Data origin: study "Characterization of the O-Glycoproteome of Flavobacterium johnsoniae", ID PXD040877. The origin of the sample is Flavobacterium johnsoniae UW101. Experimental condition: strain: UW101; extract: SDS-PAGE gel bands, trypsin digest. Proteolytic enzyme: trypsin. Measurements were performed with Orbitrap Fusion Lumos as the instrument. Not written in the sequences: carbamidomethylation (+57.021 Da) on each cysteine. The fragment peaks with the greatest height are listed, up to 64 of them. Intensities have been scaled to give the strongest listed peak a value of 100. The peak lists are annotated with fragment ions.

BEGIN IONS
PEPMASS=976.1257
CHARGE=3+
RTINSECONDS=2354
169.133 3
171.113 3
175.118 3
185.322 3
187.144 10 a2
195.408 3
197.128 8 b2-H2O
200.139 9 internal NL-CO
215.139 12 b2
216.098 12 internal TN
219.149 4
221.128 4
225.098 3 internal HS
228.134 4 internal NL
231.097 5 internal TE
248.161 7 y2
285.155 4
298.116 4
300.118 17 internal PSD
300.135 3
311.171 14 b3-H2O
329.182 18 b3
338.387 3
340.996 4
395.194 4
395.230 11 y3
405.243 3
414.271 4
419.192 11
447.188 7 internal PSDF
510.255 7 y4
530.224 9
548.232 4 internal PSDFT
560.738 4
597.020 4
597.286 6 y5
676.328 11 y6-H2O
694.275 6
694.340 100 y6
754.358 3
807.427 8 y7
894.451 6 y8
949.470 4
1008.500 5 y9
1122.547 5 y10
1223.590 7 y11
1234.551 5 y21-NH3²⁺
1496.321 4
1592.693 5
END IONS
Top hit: LTNLTELCLHSCNFTNNSIPSDFTK, near certain
Elemental formula: C125H196N34O43S2 | Precursor mass error: -2.9 ppm | Explained intensity: 75% | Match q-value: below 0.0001 | Neutral mass: 2925.355 Da | Order taken from the database: L1-T2, L4-F14, T24-K25